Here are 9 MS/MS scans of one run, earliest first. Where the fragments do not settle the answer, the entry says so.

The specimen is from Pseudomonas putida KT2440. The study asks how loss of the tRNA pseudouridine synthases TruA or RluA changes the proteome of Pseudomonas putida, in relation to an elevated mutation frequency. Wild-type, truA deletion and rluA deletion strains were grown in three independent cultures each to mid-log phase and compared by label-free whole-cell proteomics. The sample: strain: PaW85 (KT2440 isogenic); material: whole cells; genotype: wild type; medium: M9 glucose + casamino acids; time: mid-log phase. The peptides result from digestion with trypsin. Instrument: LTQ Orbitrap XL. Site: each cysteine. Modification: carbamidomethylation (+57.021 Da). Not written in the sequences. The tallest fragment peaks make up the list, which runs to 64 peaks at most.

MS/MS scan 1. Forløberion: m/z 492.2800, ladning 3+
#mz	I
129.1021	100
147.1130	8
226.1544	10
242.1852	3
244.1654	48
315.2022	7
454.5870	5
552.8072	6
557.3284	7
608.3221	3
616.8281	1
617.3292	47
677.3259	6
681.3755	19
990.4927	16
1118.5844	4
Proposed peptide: LKEIYRN[+0.9840]EIAPK
Confidence: 0.95
Precursor error: -0.6 ppm
Matched intensity: 91%
Observed mass: 1473.818 Da
Peaks accounted for: y1-H2O at 129.1021, y1 at 147.1130, y2-H2O at 226.1544, b2 at 242.1852, y2 at 244.1654, y3 at 315.2022, y11 3+ at 454.5870, y9 2+ at 552.8072, y5 at 557.3284, y10-H2O 2+ at 608.3221, y10 2+ at 617.3292, y11 2+ at 681.3755

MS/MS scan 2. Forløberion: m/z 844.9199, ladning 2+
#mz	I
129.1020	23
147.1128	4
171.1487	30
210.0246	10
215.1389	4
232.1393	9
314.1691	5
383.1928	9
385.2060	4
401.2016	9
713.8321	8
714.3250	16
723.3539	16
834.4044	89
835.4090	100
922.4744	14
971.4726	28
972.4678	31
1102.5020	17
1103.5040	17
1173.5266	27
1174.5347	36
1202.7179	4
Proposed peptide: ELSALAMHPQFTEGR as its M+2 isotope
Confidence: 0.90
Matched intensity: 74%
Observed mass: 1687.825 Da (M+2 peak)
Peaks accounted for: a2 at 215.1389, y2 at 232.1393, b4-H2O at 383.1928, b4 at 401.2016, y7 at 834.4044, precursor-NH3 2+ at 835.4090, y8 at 971.4726, y8 13C at 972.4678, y9 at 1102.5020, y9 13C at 1103.5040, y10 at 1173.5266, y10 13C at 1174.5347

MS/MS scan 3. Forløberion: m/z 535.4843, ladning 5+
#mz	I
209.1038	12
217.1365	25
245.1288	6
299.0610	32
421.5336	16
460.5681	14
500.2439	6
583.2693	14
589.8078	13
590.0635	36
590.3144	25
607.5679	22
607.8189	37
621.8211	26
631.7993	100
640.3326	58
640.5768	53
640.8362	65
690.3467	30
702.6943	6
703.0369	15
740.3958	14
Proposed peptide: IMAHLAKDEGLLHAFRNDLDVHR as its M+2 isotope
Confidence: 0.85
Matched intensity: 23%
Observed mass: 2672.385 Da (M+2 peak)
Peaks accounted for: a2 at 217.1365, b2 at 245.1288, y11 3+ at 460.5681, b11 2+ at 590.3144, y10 2+ at 621.8211, y11 2+ at 690.3467, y18 3+ at 702.6943, y19 3+ at 740.3958

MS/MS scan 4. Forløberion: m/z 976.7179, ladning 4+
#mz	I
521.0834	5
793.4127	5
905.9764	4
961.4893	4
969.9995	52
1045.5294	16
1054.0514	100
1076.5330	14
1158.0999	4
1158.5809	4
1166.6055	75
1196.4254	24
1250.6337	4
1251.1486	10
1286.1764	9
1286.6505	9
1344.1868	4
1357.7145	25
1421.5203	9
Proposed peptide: QQAPRPQQAQQRPAPQQPAPQPAADFDSFDDDIPF as its M+1 isotope
Confidence: 0.35
Lower-ranked matches: QQAQRPQQAPQRPAPQQPAPQPAADFDSFDDDIPF as its M+1 isotope, probability 0.25
Observed mass: 3902.842 Da (M+1 peak)
Peaks accounted for (top candidate): b14 2+ at 793.4127, b16 2+ at 905.9764, b17-NH3 2+ at 961.4893, b17 2+ at 969.9995, b19-NH3 2+ at 1045.5294, b19 2+ at 1054.0514, b21-NH3 2+ at 1158.0999, b21 2+ at 1166.6055, b23 2+ at 1250.6337, b24 2+ at 1286.1764

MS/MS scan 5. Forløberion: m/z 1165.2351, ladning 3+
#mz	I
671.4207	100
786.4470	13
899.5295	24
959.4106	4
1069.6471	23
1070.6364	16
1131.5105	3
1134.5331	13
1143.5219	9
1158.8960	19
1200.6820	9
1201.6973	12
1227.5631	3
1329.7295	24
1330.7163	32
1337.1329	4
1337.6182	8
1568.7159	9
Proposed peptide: VKQGSGNYGYNAASGEYGDMIEMGILDPAKVTR as its M+2 isotope
Confidence: 0.35
Lower-ranked matches: VKNGSGNYGYNAATGEYGDMIEMGILDPAKVTR as its M+2 isotope, probability 0.15
Observed mass: 3492.683 Da (M+2 peak)
Peaks accounted for (top candidate): y6 at 671.4207, y7 at 786.4470, y8 at 899.5295, y10 at 1069.6471, precursor-NH3 3+ at 1158.8960, y11 at 1200.6820, y12 at 1329.7295, y30 2+ at 1568.7159

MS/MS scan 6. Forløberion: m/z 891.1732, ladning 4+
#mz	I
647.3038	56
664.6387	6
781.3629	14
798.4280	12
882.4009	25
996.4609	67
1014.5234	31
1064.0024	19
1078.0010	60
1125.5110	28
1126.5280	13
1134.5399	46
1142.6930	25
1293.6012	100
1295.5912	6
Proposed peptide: GVRPDMVTDQTSAHDPLNGYLPAGWTWEQYR as its M+1 isotope
Confidence: 0.60
Observed mass: 3560.664 Da (M+1 peak)
Peaks accounted for: y10 2+ at 647.3038, b19 3+ at 664.6387, y5 at 781.3629, y6 at 882.4009, b19 2+ at 996.4609, b20 2+ at 1078.0010, y8 at 1125.5110, b21 2+ at 1134.5399, y10 at 1293.6012, y22 2+ at 1295.5912

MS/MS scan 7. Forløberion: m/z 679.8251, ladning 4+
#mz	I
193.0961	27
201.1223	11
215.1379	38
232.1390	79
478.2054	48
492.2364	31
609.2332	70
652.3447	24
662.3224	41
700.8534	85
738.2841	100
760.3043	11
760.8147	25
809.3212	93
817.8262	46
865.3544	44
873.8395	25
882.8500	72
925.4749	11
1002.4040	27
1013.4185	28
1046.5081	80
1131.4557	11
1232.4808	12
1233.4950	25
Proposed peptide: LLKDNGVNAVEVADYTGFAEMMDGR as its M+1 isotope
Confidence: 0.45
Lower-ranked matches: LLKDNGVDAVEVADYTGFAEMMDGR, probability 0.15
Observed mass: 2715.271 Da (M+1 peak)
Peaks accounted for (top candidate): y2 at 232.1390, y4 at 478.2054, y6 at 738.2841, y7 at 809.3212, y9 at 1013.4185

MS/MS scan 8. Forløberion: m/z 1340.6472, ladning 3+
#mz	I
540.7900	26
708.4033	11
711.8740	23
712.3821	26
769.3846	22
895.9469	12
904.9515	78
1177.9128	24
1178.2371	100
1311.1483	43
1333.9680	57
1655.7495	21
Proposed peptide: AELGDGFQSTYIDN[+0.9840]LEVQLDGVDDRADRTDATLTFR as its M+2 isotope
Confidence: 0.30
Lower-ranked matches: AELGDGFQSTYIDNLEVQLDGVDDRADRTDATLTFR as its M+3 isotope, probability 0.20; AELGDGFQSTYIDNLEVQ[+0.9840]LDGVDDRADRTDATLTFR as its M+2 isotope, probability 0.10
Observed mass: 4018.920 Da (M+2 peak)
Peaks accounted for (top candidate): y9 2+ at 540.7900, y6 at 708.4033, y12 2+ at 711.8740, y12 2+ 13C at 712.3821, y13 2+ at 769.3846, y16-H2O 2+ at 895.9469, y16 2+ at 904.9515, y23 2+ at 1311.1483, precursor-H2O 3+ at 1333.9680, b30 2+ at 1655.7495

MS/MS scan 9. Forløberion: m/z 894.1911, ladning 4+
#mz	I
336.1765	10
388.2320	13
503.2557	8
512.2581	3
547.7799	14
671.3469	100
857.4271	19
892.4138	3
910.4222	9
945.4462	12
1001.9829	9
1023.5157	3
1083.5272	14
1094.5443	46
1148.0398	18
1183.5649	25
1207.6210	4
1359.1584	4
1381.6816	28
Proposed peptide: TEHGVIADSLAIAEYLNEQHPDAQLWPADAAAR as its M+1 isotope
Confidence: 0.90
Matched intensity: 99%
Observed mass: 3572.735 Da (M+1 peak)
Peaks accounted for: y7 2+ at 336.1765, y4 at 388.2320, y5 at 503.2557, b10 2+ at 512.2581, b11 2+ at 547.7799, y7 at 671.3469, y8 at 857.4271, b9-H2O at 892.4138, b9 at 910.4222, y17 2+ at 945.4462, y18 2+ at 1001.9829, b10 at 1023.5157, y19 2+ at 1083.5272, b11 at 1094.5443, y20 2+ at 1148.0398, y21 2+ at 1183.5649, b12 at 1207.6210, y13 at 1381.6816